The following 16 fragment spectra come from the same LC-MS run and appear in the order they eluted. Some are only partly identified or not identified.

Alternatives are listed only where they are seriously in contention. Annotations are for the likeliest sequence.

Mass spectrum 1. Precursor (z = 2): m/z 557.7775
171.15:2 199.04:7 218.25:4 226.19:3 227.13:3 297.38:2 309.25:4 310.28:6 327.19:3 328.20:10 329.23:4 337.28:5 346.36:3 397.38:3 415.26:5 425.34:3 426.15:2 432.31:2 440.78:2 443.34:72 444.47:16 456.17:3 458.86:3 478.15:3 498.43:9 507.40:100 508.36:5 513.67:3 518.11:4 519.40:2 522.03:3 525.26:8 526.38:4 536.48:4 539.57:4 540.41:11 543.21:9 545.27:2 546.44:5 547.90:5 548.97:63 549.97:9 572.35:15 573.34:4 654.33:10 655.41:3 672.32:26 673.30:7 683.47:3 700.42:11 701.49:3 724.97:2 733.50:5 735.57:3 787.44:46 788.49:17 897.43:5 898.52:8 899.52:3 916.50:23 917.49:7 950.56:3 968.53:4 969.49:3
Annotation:
218.25 → y2
346.36 → y3
443.34 → y4
572.35 → y5
700.42 → y6
787.44 → y7
916.50 → y8
507.40 → y9 2+
328.20 → b3
415.26 → b4
543.21 → b5
672.32 → b6
897.43 → b8
968.53 → b9
425.34 → y4-H2O
683.47 → y6-NH3
898.52 → y8-H2O
498.43 → y9-H2O 2+
525.26 → b5-H2O
654.33 → b6-H2O
950.56 → b9-H2O
171.15 → a2
548.97 → p-H2O 2+
444.47 → y4 13C
573.34 → y5 13C
673.30 → b6 13C
701.49 → y6 13C
788.49 → y7 13C
917.49 → y8 13C
969.49 → b9 13C
Match: TPESQEPQAK
Confidence: confident, 99%
Intensity explained: 79%
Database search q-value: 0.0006

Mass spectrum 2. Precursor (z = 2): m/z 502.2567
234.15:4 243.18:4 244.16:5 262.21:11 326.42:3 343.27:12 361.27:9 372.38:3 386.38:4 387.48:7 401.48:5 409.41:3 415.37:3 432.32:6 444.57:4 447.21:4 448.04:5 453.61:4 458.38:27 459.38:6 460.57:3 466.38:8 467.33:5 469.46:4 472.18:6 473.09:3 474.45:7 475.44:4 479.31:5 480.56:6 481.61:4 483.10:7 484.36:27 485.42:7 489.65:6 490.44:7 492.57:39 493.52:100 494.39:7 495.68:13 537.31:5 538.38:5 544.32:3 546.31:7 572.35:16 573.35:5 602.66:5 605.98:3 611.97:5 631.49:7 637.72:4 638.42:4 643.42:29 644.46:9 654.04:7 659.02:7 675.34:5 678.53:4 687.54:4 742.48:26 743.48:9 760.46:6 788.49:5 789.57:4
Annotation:
458.38 → y4
572.35 → y5
643.42 → y6
742.48 → y7
432.32 → b4
546.31 → b5
234.15 → a2
262.21 → y2 or b2
343.27 → y3-H2O or b3-H2O
361.27 → b3 or y3
493.52 → p-H2O 2+
459.38 → y4 13C
573.35 → y5 13C
644.46 → y6 13C
743.48 → y7 13C
Match: C[Carbamidomethyl]TVANPVSR
Confidence: confident, 98%
Intensity explained: 47%
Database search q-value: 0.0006

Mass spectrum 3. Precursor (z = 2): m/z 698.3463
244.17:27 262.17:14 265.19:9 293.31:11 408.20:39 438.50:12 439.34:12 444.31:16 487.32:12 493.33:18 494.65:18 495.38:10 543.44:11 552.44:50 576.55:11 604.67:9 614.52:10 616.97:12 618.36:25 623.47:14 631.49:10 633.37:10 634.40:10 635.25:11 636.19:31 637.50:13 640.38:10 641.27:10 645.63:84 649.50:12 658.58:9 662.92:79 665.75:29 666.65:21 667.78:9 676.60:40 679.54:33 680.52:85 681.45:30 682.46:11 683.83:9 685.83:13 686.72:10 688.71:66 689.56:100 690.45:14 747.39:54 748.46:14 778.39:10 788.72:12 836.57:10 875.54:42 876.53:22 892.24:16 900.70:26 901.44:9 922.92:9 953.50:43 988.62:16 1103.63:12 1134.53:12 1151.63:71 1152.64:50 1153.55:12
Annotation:
262.17 → y2
618.36 → y5
747.39 → y6
875.54 → y7
438.50 → y7 2+
988.62 → y8
1103.63 → y9
552.44 → y9 2+
616.97 → y10 2+
408.20 → b3
649.50 → b5
778.39 → b6
1134.53 → b9
244.17 → y2-H2O
487.32 → y4-NH3
265.19 → a2
493.33 → a4
689.56 → p-H2O 2+
748.46 → y6 13C
876.53 → y7 13C
Match: YEDIKENLESR
Confidence: confident, 99%
Intensity explained: 33%
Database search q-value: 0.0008

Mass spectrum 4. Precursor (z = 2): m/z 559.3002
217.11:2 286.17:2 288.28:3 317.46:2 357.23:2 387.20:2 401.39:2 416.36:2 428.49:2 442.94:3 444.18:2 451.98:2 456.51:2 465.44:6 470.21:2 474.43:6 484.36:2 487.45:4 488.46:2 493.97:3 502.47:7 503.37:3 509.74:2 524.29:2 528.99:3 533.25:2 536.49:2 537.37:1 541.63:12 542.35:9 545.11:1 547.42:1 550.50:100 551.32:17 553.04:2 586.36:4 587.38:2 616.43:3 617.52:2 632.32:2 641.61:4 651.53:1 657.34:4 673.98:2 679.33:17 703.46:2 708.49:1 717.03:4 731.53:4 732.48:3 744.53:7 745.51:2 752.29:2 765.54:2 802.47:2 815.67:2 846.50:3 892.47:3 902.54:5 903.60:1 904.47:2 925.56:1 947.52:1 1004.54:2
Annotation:
288.28 → y2
502.47 → y4
731.53 → y6
846.50 → y7
1004.54 → y9
550.50 → p-H2O 2+
Match: LGTDDNTLIR
Confidence: confident, 99%
Intensity explained: 38%
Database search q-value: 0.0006

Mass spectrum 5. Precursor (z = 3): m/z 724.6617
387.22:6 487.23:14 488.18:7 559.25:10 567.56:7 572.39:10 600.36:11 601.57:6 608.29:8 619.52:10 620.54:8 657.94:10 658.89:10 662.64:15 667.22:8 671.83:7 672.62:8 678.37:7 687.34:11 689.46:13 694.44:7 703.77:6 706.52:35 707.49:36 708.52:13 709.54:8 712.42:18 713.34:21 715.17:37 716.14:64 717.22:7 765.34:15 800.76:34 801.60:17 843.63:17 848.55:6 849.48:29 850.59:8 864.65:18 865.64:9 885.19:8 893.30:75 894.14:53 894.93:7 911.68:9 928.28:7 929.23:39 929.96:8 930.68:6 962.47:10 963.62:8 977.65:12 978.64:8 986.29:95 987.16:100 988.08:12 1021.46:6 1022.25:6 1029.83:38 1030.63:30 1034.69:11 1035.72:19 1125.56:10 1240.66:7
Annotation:
662.64 → y12 2+
800.76 → y14 2+
893.30 → y16 2+
929.23 → y17 2+
986.29 → y18 2+
1029.83 → y19 2+
687.34 → y19 3+
387.22 → b4
848.55 → b8
977.65 → y18-H2O 2+
572.39 → b6 or y5-H2O
Match: LSDAGQYLC[Carbamidomethyl]Q[Deamidated]AGDDSNSNKK
Confidence: unlikely, 35%
Other contenders: LSDAGQYLC[Carbamidomethyl]QAGDDSN[Deamidated]SNKK [unlikely, 25%]; LSDAGQYLC[Carbamidomethyl]QAGDDSNSN[Deamidated]KK [unlikely, 25%]
The doubt is over which residue is modified.

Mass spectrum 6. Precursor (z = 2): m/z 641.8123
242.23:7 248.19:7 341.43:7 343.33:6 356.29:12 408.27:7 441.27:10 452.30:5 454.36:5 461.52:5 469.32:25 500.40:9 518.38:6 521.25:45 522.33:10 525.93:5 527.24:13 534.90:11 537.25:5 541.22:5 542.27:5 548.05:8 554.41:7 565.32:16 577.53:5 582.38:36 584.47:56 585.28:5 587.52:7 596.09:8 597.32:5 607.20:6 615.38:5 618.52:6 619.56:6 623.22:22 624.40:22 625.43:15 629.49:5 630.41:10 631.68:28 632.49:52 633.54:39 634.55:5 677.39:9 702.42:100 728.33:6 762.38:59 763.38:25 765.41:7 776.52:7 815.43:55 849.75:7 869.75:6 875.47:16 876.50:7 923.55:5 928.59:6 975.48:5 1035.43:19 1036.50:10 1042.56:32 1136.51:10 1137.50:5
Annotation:
248.19 → y2
408.27 → y3
521.25 → y4
765.41 → y6
534.90 → y8 2+
584.47 → y9 2+
518.38 → b4
762.38 → b6
875.47 → b7
1035.43 → b8
1136.51 → b9
500.40 → b4-H2O
632.49 → p-H2O 2+
522.33 → y4 13C
763.38 → b6 13C
876.50 → b7 13C
1036.50 → b8 13C
1137.50 → b9 13C
Match: DVFREDLC[Carbamidomethyl]TK
Confidence: confident, 99%
Intensity explained: 37%
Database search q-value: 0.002

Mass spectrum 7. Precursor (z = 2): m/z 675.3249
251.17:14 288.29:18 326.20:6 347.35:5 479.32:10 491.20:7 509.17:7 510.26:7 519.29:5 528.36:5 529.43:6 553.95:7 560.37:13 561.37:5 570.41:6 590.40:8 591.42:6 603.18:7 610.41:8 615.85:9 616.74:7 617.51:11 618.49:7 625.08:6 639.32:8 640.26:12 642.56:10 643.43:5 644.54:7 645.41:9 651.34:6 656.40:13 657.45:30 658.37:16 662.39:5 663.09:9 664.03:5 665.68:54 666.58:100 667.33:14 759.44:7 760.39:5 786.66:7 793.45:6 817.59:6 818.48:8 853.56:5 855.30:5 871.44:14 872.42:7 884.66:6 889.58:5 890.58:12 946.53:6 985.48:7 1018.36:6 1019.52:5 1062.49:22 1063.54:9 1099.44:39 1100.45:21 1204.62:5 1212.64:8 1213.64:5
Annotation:
610.41 → y5
985.48 → y8
1099.44 → y9
1212.64 → y10
251.17 → b2
1018.36 → b8
347.35 → b3-H2O
479.32 → y4 or b4
871.44 → y7 or b7
666.58 → p-H2O 2+
1100.45 → y9 13C
1213.64 → y10 13C
Match: HLNNNFMFGQK
Confidence: probable, 90%
Intensity explained: 33%
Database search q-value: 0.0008

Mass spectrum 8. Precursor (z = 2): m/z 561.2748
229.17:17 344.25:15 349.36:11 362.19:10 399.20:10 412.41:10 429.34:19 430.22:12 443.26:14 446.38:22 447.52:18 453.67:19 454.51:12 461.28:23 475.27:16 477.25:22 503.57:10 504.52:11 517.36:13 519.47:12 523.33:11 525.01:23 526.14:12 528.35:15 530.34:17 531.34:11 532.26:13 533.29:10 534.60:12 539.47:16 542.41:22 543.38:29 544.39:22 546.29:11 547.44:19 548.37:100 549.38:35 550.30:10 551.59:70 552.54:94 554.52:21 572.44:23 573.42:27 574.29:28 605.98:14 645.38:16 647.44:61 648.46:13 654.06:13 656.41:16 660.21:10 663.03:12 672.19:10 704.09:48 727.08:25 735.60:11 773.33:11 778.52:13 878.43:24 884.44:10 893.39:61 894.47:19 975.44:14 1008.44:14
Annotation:
349.36 → y3
477.25 → y4
548.37 → y5
647.44 → y6
778.52 → y7
893.39 → y8
1008.44 → y9
229.17 → b2
344.25 → b3
475.27 → b4
574.29 → b5
645.38 → b6
773.33 → b7
975.44 → b9
552.54 → p-H2O 2+
549.38 → y5 13C
648.46 → y6 13C
894.47 → y8 13C
Match: IDDMVAQAMK
Confidence: confident, 99%
Intensity explained: 41%
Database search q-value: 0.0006

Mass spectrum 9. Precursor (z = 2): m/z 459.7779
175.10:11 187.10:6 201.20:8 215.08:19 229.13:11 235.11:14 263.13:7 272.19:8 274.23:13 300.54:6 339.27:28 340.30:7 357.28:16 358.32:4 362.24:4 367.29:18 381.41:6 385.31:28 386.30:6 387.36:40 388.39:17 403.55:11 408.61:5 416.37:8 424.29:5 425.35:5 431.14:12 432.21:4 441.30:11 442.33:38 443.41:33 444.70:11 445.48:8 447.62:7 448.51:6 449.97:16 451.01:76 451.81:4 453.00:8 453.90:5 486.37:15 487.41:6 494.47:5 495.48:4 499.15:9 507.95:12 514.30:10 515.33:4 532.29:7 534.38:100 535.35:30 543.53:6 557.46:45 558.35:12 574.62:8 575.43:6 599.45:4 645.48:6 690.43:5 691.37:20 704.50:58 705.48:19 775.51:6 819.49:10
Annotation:
175.10 → y1
274.23 → y2
387.36 → y3
534.38 → y4
704.50 → y6
819.49 → y7
215.08 → b2
272.19 → b3
385.31 → b4
532.29 → b5
645.48 → b6
367.29 → b4-H2O
514.30 → b5-H2O
187.10 → a2
357.28 → a4
451.01 → p-H2O 2+
386.30 → b4 13C
515.33 → b5-H2O 13C
535.35 → y4 13C
705.48 → y6 13C
Match: VDGLFLVR
Confidence: confident, 99%
Intensity explained: 51%
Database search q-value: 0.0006

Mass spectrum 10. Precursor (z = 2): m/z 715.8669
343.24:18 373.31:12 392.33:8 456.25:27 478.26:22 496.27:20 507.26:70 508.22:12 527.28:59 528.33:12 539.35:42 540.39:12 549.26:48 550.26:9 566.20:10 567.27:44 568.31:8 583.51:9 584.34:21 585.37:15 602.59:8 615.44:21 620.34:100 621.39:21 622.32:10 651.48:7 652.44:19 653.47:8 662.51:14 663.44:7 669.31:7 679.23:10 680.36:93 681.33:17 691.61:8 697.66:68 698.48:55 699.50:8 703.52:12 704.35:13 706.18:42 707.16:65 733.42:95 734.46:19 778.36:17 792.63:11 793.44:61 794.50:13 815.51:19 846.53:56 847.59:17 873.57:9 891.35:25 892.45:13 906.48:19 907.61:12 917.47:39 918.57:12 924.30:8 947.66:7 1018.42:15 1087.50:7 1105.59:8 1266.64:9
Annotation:
392.33 → y3
507.26 → y4
620.34 → y5
733.42 → y6
846.53 → y7
917.47 → y8
651.48 → y12 2+
496.27 → b5-H2O
680.36 → b7-H2O
793.44 → b8-H2O
906.48 → b9-H2O
1266.64 → b12-H2O
567.27 → b6-H2O or y10 2+
707.16 → p-H2O 2+
508.22 → y4 13C
621.39 → y5 13C
681.33 → b7-H2O 13C
734.46 → y6 13C
794.50 → b8-H2O 13C
847.59 → y7 13C
907.61 → b9-H2O 13C
918.57 → y8 13C
Match: EPADTALLLDNMK
Confidence: confident, 99%
Intensity explained: 51%
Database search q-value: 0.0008

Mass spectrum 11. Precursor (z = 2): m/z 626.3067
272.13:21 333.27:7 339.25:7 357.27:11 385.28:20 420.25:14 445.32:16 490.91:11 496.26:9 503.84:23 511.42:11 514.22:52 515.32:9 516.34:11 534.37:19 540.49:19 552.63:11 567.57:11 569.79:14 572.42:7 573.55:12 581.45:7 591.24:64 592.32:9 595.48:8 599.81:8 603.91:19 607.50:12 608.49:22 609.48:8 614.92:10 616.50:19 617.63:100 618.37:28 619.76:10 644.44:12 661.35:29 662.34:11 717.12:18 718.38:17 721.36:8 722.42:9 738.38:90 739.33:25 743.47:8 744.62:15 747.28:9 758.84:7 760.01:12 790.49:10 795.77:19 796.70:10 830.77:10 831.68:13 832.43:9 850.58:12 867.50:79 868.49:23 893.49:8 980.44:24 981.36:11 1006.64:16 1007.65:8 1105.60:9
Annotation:
333.27 → y2
420.25 → y3
534.37 → y4
591.24 → y5
738.38 → y6
867.50 → y7
980.44 → y8
490.91 → y8 2+
540.49 → y9 2+
272.13 → b3
385.28 → b4
514.22 → b5
661.35 → b6
718.38 → b7
832.43 → b8
1105.60 → b10
516.34 → y4-H2O
721.36 → y6-NH3
496.26 → b5-H2O
357.27 → a4
617.63 → p-H2O 2+
515.32 → b5 13C
592.32 → y5 13C
662.34 → b6 13C
739.33 → y6 13C
868.49 → y7 13C
981.36 → y8 13C
Match: GDVLEFGNSWK
Confidence: confident, 99%
Intensity explained: 61%
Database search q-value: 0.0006

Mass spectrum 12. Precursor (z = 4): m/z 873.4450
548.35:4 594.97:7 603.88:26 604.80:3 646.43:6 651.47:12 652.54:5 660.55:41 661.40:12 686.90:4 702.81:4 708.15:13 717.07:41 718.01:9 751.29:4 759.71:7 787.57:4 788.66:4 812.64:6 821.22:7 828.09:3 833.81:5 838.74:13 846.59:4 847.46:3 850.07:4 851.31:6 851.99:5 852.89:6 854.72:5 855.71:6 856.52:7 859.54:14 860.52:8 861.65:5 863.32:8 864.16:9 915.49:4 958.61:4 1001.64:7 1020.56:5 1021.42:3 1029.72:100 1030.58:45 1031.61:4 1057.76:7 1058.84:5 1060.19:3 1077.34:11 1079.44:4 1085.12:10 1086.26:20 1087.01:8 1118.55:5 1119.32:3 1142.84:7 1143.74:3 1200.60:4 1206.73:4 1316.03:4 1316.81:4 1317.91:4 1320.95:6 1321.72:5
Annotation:
548.35 → y5
859.54 → y8
958.61 → y9
1057.76 → y10
1029.72 → y19 2+
1086.26 → y20 2+
1142.84 → y21 2+
1320.95 → y24 2+
751.29 → b6
603.88 → b10 2+
660.55 → b11 2+
717.07 → b12 2+
651.47 → b11-H2O 2+
708.15 → b12-H2O 2+
1077.34 → y20-H2O 2+ or b29 3+
860.52 → y8 13C
1058.84 → y10 13C
Match: HTTC[Carbamidomethyl]NHVVEQLLPTSAWGTHYVVPTLASQSR isolated at M+1
Confidence: probable, 90%
Intensity explained: 52%

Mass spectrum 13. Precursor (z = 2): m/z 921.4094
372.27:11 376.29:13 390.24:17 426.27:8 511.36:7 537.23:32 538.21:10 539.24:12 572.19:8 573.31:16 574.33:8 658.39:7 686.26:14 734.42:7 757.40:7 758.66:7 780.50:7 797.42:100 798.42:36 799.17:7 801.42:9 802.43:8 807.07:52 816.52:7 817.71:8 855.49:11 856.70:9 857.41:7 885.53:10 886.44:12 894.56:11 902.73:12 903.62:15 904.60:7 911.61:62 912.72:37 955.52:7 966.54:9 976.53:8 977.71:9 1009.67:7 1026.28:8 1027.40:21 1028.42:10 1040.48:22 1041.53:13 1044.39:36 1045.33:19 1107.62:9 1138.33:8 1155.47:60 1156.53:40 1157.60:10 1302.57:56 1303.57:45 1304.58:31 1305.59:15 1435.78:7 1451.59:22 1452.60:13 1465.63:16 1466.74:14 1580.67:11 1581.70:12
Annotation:
390.24 → y3
537.23 → y4
797.42 → y6
1040.48 → y8
1155.47 → y9
1302.57 → y10
1465.63 → y11
807.07 → y12 2+
376.29 → b3
539.24 → b4
686.26 → b5
801.42 → b6
1044.39 → b8
1451.59 → b11
1580.67 → b12
372.27 → y3-H2O
780.50 → y6-NH3
1138.33 → y9-NH3
855.49 → y13-H2O 2+
1026.28 → b8-H2O
1027.40 → b8-NH3
511.36 → a4
658.39 → a5
538.21 → y4 13C
798.42 → y6 13C
1028.42 → b8-NH3 13C
1041.53 → y8 13C
1045.33 → b8 13C
1156.53 → y9 13C
1303.57 → y10 13C
1452.60 → b11 13C
1466.74 → y11 13C
1581.70 → b12 13C
Match: IDFYFDENPYFENK isolated at M+1
Confidence: possible, 60%
Other contenders: IDFYFDEN[Deamidated]PYFENK [unlikely, 25%]
Either deamidation, or the instrument picked a heavier isotope.

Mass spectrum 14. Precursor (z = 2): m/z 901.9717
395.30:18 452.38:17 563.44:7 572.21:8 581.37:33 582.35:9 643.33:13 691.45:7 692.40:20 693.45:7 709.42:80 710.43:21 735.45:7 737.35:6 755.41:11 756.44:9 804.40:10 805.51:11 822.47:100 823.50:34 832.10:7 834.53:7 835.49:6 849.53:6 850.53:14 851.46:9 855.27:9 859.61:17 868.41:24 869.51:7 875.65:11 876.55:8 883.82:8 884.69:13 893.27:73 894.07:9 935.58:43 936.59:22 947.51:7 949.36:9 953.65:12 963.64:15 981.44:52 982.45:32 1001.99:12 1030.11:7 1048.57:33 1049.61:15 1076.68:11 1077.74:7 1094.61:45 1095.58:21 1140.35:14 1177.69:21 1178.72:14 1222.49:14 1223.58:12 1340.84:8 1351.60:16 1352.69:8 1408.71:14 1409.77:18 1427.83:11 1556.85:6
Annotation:
395.30 → y3
452.38 → y4
581.37 → y5
709.42 → y6
822.47 → y7
935.58 → y8
1048.57 → y9
1177.69 → y10
1340.84 → y11
1427.83 → y12
1556.85 → y13
755.41 → b6
868.41 → b7
981.44 → b8
1094.61 → b9
1351.60 → b11
1408.71 → b12
563.44 → y5-H2O
691.45 → y6-H2O
692.40 → y6-NH3
804.40 → y7-H2O
805.51 → y7-NH3
1409.77 → y12-H2O
737.35 → b6-H2O
1076.68 → b9-H2O
893.27 → p-H2O 2+
582.35 → y5 13C
693.45 → y6-NH3 13C
710.43 → y6 13C
823.50 → y7 13C
869.51 → b7 13C
936.59 → y8 13C
982.45 → b8 13C
1049.61 → y9 13C
1077.74 → b9-H2O 13C
1095.58 → b9 13C
1178.72 → y10 13C
1352.69 → b11 13C
Match: FVESYELILQEGTFK
Confidence: confident, 99%
Intensity explained: 77%
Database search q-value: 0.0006

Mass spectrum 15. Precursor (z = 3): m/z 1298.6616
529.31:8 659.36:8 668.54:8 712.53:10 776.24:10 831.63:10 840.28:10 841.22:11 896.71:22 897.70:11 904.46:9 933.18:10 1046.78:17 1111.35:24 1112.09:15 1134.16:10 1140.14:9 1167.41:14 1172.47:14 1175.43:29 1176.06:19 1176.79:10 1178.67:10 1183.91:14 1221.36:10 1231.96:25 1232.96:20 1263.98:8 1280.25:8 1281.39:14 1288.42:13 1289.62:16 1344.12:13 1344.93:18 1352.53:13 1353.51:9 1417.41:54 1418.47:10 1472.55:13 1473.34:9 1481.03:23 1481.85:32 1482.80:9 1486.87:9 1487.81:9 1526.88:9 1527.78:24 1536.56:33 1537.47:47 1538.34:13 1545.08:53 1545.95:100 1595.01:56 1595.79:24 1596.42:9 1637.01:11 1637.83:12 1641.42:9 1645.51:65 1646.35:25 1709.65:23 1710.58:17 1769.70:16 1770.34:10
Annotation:
529.31 → y4
668.54 → y11 2+
1046.78 → y18 2+
1111.35 → y19 2+
1175.43 → y20 2+
1231.96 → y21 2+
1288.42 → y22 2+
1417.41 → y24 2+
1545.08 → y26 2+
1595.01 → y27 2+
1645.51 → y28 2+
1709.65 → y29 2+
1140.14 → y29 3+
1183.91 → y30 3+
1280.25 → b22 2+
1536.56 → y26-H2O 2+
1527.78 → b13-H2O
1172.47 → b10-H2O or b20 2+
Match: SEEMQTVQQEQ[Deamidated]LLQETQALQQSFLSEKDSLLQR
Confidence: unlikely, 30%
Other contenders: SEEMQTVQQEQLLQETQALQ[Deamidated]QSFLSEKDSLLQR [unlikely, 15%]; SEEMQTVQQEQLLQETQALQQ[Deamidated]SFLSEKDSLLQR [unlikely, 10%]; SEEMQTVQQEQLLQETQ[Deamidated]ALQQSFLSEKDSLLQR [unlikely, 10%]
The doubt is over which residue is modified.

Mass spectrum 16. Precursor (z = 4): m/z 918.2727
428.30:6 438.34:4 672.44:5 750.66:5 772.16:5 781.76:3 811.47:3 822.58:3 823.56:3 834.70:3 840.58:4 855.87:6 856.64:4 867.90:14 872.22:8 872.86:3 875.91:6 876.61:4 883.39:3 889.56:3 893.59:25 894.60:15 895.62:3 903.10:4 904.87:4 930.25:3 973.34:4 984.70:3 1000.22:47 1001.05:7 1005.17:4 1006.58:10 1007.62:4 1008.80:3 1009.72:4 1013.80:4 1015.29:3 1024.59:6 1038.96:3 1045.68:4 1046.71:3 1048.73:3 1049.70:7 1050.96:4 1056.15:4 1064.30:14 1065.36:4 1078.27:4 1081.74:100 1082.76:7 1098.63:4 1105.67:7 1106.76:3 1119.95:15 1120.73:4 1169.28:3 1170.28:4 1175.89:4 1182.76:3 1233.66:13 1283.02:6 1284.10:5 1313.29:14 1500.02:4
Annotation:
893.59 → y8
1006.58 → y9
1105.67 → y10
1000.22 → y27 3+
1081.74 → y29 3+
1119.95 → y30 3+
428.30 → b4
672.44 → b6
1045.68 → b9
1013.80 → b18 2+
1064.30 → b19 2+
876.61 → y8-NH3
894.60 → y8 13C
1007.62 → y9 13C
1046.71 → b9 13C
1106.76 → y10 13C
Match: LAQDPFPLYPGEVLEKDITPLQVVLPNTALHLK isolated at M+1
Confidence: unlikely, 35%
Other contenders: LAQDPFPLYPGEVLEKDITPLQ[Deamidated]VVLPNTALHLK [unlikely, 35%]
Either deamidation, or the instrument picked a heavier isotope.

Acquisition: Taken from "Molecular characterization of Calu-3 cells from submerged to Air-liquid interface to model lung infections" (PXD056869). This sample is of Homo sapiens origin. Sample conditions: strain: Calu-3; material: lung epithelial cells. enzyme=trypsin. MS instrument: LTQ Orbitrap Velos | fragmentation: CID. Fragment tolerance: 0.5 m/z.